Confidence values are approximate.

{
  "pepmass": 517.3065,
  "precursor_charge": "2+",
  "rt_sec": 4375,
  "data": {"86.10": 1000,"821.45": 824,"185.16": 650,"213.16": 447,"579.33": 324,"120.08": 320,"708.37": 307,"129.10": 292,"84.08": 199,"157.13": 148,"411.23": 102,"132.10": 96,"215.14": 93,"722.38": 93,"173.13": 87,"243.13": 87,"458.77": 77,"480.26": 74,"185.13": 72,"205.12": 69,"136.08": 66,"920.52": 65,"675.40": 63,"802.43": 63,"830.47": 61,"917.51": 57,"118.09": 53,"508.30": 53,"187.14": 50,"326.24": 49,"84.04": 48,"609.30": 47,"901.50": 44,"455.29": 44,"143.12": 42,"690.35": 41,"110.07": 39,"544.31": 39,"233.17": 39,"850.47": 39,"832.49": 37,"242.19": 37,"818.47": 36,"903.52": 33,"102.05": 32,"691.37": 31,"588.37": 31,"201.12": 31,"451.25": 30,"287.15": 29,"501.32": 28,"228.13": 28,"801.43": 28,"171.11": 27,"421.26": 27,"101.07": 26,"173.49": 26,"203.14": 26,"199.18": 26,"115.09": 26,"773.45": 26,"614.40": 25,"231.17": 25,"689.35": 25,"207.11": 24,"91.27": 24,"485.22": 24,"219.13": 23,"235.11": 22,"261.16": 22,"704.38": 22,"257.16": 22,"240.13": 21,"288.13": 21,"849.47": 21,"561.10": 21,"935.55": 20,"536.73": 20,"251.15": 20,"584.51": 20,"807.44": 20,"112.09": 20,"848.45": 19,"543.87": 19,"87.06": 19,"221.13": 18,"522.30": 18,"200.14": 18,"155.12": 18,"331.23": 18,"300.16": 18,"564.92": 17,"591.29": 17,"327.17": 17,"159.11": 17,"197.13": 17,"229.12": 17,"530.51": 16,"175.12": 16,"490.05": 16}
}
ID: LVLEGTFRV, very high, 99%
Bond coverage: 7 of 8
Species: Homo sapiens
Neutral mass: 1032.598 Da
Residues whose order the peaks leave open: F7-R8
Labelled peaks:
- 84.04: imm. E-18
- 86.10: imm. L/I
- 102.05: imm. E
- 112.09: imm. R-17
- 118.09: y1
- 120.08: imm. F
- 185.16: a2
- 213.16: b2
- 215.14: int. LE-28
- 243.13: int. LE
- 257.16: y2-17
- 300.16: int. LEG
- 326.24: b3
- 411.23: y7^2
- 421.26: y3
- 455.29: b4
- 458.77: b8^2
- 508.30: p-18^2
- 522.30: y4
- 579.33: y5
- 690.35: y6-18
- 708.37: y6
- 821.45: y7
- 920.52: y8

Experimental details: Sample from Homo sapiens. Experimental condition: run type: fraction series; strain: SK-N-MC expressing HLA-A*02:01; material: cells; health: Ewing sarcoma; treatment: interferon gamma; dose: 100 IU/mL; time: 24 h; extract: HLA class I peptides (bb7.2 immunoprecipitation); fraction: 6. Enzyme: none (no digestion step). Spectra were recorded on Orbitrap Fusion using HCD fragmentation.